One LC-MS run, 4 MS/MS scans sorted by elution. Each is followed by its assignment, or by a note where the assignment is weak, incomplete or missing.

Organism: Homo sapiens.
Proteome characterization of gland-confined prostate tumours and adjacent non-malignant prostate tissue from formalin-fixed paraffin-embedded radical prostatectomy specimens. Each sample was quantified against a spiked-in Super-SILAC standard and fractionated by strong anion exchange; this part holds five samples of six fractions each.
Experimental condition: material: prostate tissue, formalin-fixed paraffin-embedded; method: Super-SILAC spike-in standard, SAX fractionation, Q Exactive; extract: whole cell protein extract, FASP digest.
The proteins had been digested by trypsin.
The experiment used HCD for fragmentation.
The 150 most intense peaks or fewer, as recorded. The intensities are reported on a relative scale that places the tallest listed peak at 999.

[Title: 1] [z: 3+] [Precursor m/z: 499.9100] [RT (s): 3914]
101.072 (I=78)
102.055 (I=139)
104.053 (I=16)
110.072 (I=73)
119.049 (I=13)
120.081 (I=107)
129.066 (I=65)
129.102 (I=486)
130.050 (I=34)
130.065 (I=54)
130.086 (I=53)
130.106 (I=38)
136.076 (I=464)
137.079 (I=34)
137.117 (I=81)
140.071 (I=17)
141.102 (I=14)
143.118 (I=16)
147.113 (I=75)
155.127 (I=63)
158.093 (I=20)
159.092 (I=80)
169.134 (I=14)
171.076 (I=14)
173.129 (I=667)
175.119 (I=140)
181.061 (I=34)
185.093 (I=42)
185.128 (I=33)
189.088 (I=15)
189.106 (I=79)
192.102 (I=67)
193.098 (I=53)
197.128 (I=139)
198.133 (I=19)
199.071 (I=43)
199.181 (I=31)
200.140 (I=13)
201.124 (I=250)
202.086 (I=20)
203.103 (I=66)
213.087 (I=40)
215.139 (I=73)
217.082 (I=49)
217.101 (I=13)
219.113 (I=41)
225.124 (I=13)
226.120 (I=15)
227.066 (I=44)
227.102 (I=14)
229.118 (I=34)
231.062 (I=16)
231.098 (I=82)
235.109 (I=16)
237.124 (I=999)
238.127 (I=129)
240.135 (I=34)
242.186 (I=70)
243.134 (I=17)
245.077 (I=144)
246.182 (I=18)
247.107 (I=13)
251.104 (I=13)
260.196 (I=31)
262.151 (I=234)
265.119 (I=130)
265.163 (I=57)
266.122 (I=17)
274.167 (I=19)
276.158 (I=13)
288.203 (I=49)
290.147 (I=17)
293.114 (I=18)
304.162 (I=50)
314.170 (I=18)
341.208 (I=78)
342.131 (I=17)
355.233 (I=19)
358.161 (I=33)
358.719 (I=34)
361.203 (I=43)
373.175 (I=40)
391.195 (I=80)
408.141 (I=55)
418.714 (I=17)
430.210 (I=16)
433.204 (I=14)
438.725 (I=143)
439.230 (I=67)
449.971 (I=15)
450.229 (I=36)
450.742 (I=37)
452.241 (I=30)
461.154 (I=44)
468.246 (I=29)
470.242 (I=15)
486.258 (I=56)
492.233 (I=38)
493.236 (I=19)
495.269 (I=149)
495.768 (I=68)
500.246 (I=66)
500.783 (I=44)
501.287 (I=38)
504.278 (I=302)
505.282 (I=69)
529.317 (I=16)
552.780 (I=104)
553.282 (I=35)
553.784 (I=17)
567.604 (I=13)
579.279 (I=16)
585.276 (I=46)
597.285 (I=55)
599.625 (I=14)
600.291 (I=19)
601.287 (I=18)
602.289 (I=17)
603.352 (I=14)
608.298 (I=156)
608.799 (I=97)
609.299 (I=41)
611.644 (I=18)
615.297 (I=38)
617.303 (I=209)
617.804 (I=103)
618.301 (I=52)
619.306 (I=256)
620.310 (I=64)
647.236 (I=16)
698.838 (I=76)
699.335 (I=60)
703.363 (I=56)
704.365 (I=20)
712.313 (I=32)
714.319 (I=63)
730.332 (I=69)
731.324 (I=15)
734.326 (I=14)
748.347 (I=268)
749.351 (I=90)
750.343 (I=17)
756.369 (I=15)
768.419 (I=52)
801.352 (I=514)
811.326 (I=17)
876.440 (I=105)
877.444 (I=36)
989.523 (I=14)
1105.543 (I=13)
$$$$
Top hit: TYEDIKEN[Deamidated]LESR
Probability correct: 99%
Lower-ranked matches: none
PTMs: deamidation on N8 | Molecular formula: C63H100N16O26 | Explained intensity: 55% | Bond coverage: 11 of 11 | Residues the ladder does not order: none
Explained peaks: y1 175.119; y2 262.151; y3 391.195; y4 504.278; y5 619.306; y6 748.347; y7 876.440; y7²⁺ 438.725; y8 989.523; y8²⁺ 495.269; y9²⁺ 552.780; y10²⁺ 617.303; y11²⁺ 698.838; b2 265.119; y1-NH3 158.093; y6-H2O 730.332; y6-NH3 731.324; y7-NH3²⁺ 430.210; y10-H2O²⁺ 608.298; b2-H2O 247.107; a2 237.124; internal ES-CO 189.088; internal ES-H2O 199.071; internal DI-CO 201.124; internal LE-CO 215.139; internal ES 217.082; internal LE-H2O 225.124; internal ED-H2O 227.066; internal DI 229.118; internal IK 242.186; internal LE 243.134; internal ED 245.077; internal YE 293.114; internal EDI 358.161; internal KEN[Deamidated] 373.175; internal YED 408.141; internal EDIK 486.258; immonium E 102.055; immonium Y 136.076; immonium Y M+1 137.079; a2 M+1 238.127; b2 M+1 266.122; y7²⁺ M+1 439.230; y8²⁺ M+1 495.768; y4 M+1 505.282; y9²⁺ M+1 553.282; y9²⁺ M+2 553.784; y10-H2O²⁺ M+1 608.799; y10-H2O²⁺ M+2 609.299; y10²⁺ M+1 617.804; y10²⁺ M+2 618.301; y5 M+1 620.310; y11²⁺ M+1 699.335; y6 M+1 749.351; y7 M+1 877.444

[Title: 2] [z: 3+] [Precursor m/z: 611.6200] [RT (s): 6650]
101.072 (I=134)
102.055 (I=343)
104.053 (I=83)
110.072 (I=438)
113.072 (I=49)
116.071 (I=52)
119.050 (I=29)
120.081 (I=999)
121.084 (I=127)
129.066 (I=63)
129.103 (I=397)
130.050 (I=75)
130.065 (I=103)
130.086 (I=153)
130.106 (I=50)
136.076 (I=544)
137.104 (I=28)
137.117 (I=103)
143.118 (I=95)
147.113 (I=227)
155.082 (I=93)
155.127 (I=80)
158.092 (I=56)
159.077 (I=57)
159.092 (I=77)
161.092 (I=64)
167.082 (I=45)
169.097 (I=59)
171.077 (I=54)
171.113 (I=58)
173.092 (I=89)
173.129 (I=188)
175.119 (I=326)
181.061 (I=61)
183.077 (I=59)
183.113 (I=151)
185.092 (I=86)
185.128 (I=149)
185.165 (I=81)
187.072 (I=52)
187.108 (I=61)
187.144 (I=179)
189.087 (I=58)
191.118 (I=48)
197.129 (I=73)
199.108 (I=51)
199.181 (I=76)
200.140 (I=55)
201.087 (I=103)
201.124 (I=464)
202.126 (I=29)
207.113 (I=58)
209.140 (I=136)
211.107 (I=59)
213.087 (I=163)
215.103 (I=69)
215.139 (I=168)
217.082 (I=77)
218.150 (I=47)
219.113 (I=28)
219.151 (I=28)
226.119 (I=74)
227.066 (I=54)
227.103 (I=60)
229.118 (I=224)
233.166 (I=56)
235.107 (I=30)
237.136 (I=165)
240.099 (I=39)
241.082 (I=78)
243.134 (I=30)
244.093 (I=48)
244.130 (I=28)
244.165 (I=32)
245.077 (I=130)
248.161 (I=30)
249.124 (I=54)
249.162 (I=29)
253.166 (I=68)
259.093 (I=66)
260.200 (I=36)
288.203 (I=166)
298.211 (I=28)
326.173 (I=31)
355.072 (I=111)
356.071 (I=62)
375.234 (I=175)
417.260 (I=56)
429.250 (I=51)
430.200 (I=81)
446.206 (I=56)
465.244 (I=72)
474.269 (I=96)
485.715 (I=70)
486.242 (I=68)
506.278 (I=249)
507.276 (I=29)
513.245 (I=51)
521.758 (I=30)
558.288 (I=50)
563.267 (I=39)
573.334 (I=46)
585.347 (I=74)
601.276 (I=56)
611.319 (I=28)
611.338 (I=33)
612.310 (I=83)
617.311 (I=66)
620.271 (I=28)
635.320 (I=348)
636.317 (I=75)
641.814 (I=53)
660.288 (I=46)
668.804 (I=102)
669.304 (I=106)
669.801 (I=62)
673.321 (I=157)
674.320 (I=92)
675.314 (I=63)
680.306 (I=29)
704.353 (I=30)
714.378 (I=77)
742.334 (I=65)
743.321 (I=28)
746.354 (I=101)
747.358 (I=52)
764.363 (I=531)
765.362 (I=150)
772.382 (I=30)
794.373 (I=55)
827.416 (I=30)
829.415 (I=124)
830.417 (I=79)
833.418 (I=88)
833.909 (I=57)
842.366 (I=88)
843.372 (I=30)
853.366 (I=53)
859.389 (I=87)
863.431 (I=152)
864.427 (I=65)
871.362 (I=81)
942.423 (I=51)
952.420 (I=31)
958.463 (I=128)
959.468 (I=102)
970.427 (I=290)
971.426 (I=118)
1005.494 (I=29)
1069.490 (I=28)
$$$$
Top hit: VEVHFN[Deamidated]DQVEEMSIR
Probability correct: 95%
Lower-ranked matches: none
PTMs: deamidation on N6 | Molecular formula: C78H121N21O28S | Explained intensity: 40% | Bond coverage: 10 of 14 | Residues the ladder does not order: V1-E2, V3-H4, F5-D7
Explained peaks: y1 175.119; y2 288.203; y3 375.234; y4 506.278; y5 635.320; y6 764.363; y7 863.431; b2 229.118; b4 465.244; b7 842.366; b8 970.427; b8²⁺ 485.715; b9 1069.490; y1-NH3 158.092; y5-H2O 617.311; y6-H2O 746.354; b2-H2O 211.107; b8-H2O 952.420; a2 201.124; internal EVHF 513.245; immonium Q 101.072; immonium E 102.055; immonium M 104.053; immonium H 110.072; immonium F 120.081; immonium F M+1 121.084; a2 M+1 202.126; y5 M+1 636.317; y6-H2O M+1 747.358; y6 M+1 765.362; b7 M+1 843.372; b8 M+1 971.426

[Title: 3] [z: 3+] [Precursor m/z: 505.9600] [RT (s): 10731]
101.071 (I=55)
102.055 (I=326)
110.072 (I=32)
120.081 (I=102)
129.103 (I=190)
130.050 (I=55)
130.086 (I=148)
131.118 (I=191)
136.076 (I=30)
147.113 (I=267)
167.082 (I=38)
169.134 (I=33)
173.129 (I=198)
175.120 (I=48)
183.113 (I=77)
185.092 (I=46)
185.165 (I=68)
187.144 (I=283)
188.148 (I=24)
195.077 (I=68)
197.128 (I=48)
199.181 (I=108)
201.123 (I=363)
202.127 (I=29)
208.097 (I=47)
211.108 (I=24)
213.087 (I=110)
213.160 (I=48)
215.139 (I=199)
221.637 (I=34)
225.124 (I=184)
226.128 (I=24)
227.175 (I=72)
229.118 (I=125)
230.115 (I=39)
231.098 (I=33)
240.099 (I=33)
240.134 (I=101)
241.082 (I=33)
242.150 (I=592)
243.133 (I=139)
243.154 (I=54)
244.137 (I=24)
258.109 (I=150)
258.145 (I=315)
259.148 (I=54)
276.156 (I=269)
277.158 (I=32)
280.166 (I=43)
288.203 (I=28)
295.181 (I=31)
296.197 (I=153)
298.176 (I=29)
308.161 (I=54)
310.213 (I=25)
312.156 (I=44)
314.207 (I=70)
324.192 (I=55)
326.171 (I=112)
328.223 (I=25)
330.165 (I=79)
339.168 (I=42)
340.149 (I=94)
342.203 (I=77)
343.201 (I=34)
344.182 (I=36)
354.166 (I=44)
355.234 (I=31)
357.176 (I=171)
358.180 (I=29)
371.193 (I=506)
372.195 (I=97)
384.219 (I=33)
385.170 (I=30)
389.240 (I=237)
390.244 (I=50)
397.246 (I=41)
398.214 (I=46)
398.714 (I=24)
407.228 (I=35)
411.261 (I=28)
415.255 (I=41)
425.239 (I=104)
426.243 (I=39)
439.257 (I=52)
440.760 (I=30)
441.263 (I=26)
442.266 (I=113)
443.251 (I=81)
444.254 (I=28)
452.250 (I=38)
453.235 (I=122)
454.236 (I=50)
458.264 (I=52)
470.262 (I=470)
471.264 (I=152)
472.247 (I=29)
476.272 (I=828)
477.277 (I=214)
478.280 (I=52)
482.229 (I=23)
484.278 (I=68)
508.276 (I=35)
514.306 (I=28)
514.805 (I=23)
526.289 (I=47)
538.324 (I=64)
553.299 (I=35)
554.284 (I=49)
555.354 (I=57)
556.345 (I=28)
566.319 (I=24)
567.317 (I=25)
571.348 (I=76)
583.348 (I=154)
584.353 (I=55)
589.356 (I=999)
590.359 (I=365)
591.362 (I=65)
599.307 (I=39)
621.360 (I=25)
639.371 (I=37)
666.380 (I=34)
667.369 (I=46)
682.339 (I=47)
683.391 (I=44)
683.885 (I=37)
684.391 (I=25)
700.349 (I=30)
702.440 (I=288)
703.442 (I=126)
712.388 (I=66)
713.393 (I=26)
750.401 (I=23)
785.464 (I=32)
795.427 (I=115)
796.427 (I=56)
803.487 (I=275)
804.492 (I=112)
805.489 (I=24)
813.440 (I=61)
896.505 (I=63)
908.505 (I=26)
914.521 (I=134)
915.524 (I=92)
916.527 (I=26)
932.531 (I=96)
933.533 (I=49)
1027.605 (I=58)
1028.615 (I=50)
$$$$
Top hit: LQEVIETLLSLEK selected as M+1
Probability correct: 90%
Lower-ranked matches: none
PTMs: none | Molecular formula: C68H119N15O23 | Explained intensity: 83% | Bond coverage: 11 of 12 | Residues the ladder does not order: L1-Q2
Explained peaks: y1 147.113; y2 276.156; y3 389.240; y4 476.272; y5 589.356; y5²⁺ 295.181; y6 702.440; y7 803.487; y8 932.531; b2 242.150; b3 371.193; b4 470.262; b5 583.348; b6 712.388; b7 813.440; y1-H2O 129.103; y1-NH3 130.086; y2-H2O 258.145; y4-H2O 458.264; y5-H2O 571.348; y8-H2O 914.521; y9-H2O 1027.605; y9-H2O²⁺ 514.306; b2-NH3 225.124; b3-NH3 354.166; b4-H2O 452.250; b4-NH3 453.235; b5-NH3 566.319; b7-H2O 795.427; b8-H2O 908.505; a3 343.201; a4 442.266; a5 555.354; a6 684.391; internal LS-CO 173.129; internal LS-H2O 183.113; internal VI-CO 185.165; internal TL-CO 187.144; internal TL-H2O 197.128; internal LL-CO 199.181; internal LS 201.123; internal EV-H2O 211.108; internal ET-H2O 213.087; internal VI 213.160; internal TL 215.139; internal LL 227.175; internal EV 229.118; internal QE-CO 230.115; internal ET 231.098; internal QE-H2O 240.099; internal IE 243.133; internal QE 258.109; internal LLS-H2O 296.197; internal TLL-H2O 310.213; internal SLE-H2O 312.156; internal LLS 314.207; internal EVI-H2O 324.192; internal IET-H2O 326.171; internal TLL 328.223; internal SLE 330.165; internal QEV-H2O 339.168; internal EVI 342.203; internal IET 344.182; internal QEV 357.176; internal TLLS 415.255; internal VIET 443.251; immonium Q 101.071; immonium E 102.055; internal TL-CO M+1 188.148; internal LS M+1 202.127; b2-NH3 M+1 226.128; b2 M+1 243.154; internal IE M+1 244.137; y2-H2O M+1 259.148; y2 M+1 277.158; internal QEV M+1 358.180; b3 M+1 372.195; y3 M+1 390.244; internal VIET M+1 444.254; b4-NH3 M+1 454.236; b4 M+1 471.264; y4 M+1 477.277; y4 M+2 478.280; y9-H2O²⁺ M+1 514.805; b5-NH3 M+1 567.317; b5 M+1 584.353; y5 M+1 590.359; y5 M+2 591.362; y6 M+1 703.442; b6 M+1 713.393; b7-H2O M+1 796.427; y7 M+1 804.492; y7 M+2 805.489; y8-H2O M+1 915.524; y8-H2O M+2 916.527; y8 M+1 933.533; y9-H2O M+1 1028.615

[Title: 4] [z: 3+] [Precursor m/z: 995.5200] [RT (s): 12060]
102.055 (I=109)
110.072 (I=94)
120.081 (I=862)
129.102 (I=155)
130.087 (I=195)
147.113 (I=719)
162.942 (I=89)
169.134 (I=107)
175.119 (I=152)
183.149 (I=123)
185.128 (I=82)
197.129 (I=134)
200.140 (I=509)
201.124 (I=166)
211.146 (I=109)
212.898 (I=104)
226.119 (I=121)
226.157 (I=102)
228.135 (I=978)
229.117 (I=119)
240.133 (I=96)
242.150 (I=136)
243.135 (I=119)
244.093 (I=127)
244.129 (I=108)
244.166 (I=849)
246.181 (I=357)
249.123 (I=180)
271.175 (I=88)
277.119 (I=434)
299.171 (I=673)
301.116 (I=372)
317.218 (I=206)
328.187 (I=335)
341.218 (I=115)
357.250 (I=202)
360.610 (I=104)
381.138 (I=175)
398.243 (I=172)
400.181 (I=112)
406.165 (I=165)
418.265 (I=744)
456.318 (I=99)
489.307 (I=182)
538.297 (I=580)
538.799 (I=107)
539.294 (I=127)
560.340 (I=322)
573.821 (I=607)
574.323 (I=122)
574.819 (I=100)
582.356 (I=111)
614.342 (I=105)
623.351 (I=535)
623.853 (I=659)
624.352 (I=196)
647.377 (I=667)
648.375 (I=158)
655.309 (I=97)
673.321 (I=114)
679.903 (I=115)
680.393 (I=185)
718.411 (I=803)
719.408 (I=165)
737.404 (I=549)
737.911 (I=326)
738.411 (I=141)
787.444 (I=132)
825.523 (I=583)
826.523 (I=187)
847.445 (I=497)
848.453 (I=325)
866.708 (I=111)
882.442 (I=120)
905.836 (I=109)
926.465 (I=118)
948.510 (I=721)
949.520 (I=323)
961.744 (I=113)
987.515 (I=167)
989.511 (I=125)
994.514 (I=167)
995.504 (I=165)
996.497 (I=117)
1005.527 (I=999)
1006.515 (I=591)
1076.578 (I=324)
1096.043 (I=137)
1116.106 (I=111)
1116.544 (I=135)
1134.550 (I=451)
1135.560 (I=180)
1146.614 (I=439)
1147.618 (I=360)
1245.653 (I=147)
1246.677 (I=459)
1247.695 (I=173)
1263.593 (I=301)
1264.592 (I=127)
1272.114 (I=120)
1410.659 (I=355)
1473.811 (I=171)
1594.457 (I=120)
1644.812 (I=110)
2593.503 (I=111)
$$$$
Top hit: NLAVSQVVHKAVLDVFEEGTEASAATAVK selected as M+1
Probability correct: 75%
Lower-ranked matches: NLAVSQ[Deamidated]VVHKAVLDVFEEGTEASAATAVK - 15%
Either deamidation, or the instrument picked a heavier isotope.
Explained peaks under the best match: y1 147.113; y2 246.181; y3 317.218; y4 418.265; y5 489.307; y6 560.340; y7 647.377; y8 718.411; y9 847.445; y11 1005.527; y12 1134.550; y13 1263.593; y14 1410.659; b2 228.135; b3 299.171; b4 398.243; b9 948.510; b15²⁺ 787.444; y1-H2O 129.102; y1-NH3 130.087; y4-NH3²⁺ 201.124; y11-H2O 987.515; y12-H2O 1116.544; a2 200.140; a3 271.175; precursor-NH3³⁺ 989.511; internal LA 185.128; internal AAT-H2O 226.119; internal LD 229.117; internal AAT 244.129; internal FE-CO 249.123; internal FE 277.119; internal VLD 328.187; immonium E 102.055; immonium H 110.072; immonium F 120.081; y7 M+1 648.375; y8 M+1 719.408; y9 M+1 848.453; b9 M+1 949.520; y12 M+1 1135.560; y13 M+1 1264.592